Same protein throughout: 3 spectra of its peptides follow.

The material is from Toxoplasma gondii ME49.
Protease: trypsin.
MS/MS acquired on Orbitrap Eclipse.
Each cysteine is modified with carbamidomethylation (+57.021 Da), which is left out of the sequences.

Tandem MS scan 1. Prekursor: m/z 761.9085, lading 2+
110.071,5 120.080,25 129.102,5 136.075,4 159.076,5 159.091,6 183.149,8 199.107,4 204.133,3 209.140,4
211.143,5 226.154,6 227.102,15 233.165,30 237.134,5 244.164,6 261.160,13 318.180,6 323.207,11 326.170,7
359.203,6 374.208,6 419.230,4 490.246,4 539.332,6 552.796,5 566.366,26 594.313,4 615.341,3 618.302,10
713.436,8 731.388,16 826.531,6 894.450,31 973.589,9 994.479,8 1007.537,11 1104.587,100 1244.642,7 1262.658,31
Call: FLGTPIYLQMPSR (99%)
Fragment assignments:
1104.587	y9
1262.658	y11
894.450	y7
233.165	a2
120.080	imm. F
731.388	y6
261.160	b2
1007.537	y8
618.302	y5
183.149	int PI-CO
1244.642	b11-NH3
359.203	y3
318.180	b3
374.208	int PIY
552.796	y9^2
211.143	int PI
159.076	int GT
136.075	imm. Y
594.313	y10-H2O^2
490.246	y4
199.107	int TP
419.230	b4

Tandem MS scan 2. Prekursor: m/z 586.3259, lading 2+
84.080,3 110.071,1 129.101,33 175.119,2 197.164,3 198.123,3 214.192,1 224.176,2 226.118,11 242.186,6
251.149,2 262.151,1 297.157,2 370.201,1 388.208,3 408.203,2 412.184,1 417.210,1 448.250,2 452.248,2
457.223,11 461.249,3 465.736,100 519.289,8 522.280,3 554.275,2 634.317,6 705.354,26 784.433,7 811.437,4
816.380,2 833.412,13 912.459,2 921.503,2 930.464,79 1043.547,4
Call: KIPQADASVSR (99%)
Fragment assignments:
465.736	y9^2
930.464	y9
705.354	y7
833.412	y8
457.223	y9-NH3^2
226.118	int PQ
519.289	y5
634.317	y6
242.186	b2
811.437	b8
1043.547	y10
84.080	imm. K-NH3
198.123	int PQ-CO
522.280	y10^2
816.380	y8-NH3
408.203	y8-H2O^2
297.157	int PQA
448.250	y4
175.119	y1
224.176	b2-H2O
912.459	y9-H2O
417.210	y8^2
412.184	int PQAD
262.151	y2
214.192	a2

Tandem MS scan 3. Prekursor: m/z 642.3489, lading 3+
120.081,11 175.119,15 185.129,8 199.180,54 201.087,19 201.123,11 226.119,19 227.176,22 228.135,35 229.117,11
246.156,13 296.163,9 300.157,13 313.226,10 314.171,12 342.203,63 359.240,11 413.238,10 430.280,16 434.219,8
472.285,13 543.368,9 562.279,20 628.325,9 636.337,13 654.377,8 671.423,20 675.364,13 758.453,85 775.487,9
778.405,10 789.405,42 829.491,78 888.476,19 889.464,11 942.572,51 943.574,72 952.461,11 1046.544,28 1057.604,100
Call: EALLGGLPQSAVNLQCVR (99%)
Fragment assignments:
789.405	y6
228.135	int LGG
1046.544	y9
562.279	y4
201.087	b2
888.476	y7
175.119	y1
636.337	y11^2
675.364	y5
314.171	b3
296.163	b3-H2O
654.377	b7
434.219	y3
Probable co-eluting peptide: LLDLASQLAIAR/2 at m/z 642.39, with b2 227.176, y2 246.156, b3 342.203, y3 359.240, y4 430.280, y6 671.423, y7 758.453, y8 829.491, y9 942.572, y10 1057.604

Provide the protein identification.
D-3-phosphoglycerate dehydrogenase (TGME49_239820, A0A125YMY9).

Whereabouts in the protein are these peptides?
KIPQADASVSR (128-138), EALLGGLPQSAVNLQCVR (319-336), FLGTPIYLQMPSR (458-470).

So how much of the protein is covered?
Covered residues: 42/604 (7%).